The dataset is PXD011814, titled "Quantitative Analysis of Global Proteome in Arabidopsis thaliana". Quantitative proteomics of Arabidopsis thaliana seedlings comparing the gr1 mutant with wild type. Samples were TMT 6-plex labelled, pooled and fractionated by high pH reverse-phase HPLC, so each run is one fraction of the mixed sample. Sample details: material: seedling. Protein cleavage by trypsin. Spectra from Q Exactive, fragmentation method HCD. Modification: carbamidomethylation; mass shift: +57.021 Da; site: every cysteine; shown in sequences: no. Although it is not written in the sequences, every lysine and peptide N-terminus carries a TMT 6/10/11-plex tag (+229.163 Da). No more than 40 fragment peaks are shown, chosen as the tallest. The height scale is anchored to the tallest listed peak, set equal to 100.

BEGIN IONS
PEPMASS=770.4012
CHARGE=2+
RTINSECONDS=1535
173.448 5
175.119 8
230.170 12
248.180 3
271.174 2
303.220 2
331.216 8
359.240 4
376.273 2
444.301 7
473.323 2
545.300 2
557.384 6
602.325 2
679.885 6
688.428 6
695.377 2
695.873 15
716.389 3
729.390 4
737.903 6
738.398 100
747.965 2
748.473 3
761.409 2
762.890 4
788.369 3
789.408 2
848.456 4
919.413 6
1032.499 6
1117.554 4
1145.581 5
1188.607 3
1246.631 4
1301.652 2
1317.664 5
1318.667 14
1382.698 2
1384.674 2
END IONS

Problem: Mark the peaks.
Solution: y1 at 175.119, y3 at 359.240, y5 at 545.300, b1 at 331.216, b2 at 444.301, b3 at 557.384, b4 at 688.428, b5 at 848.456, y2-NH3 at 271.174, y7-CH4SO at 788.369, y8-CH4SO at 919.413, y9-CH4SO at 1032.499, y10-CH4SO at 1145.581, b8-CH4SO at 1117.554, a1 at 303.220, prec-CH4SO 2+ at 738.398, tag ion at 230.170

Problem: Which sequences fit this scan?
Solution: TLLMCM[Oxidation]GEALR
Probability: 99%

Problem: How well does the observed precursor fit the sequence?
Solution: Compared with the calculated m/z (770.3984), the error amounts to +3.7 ppm.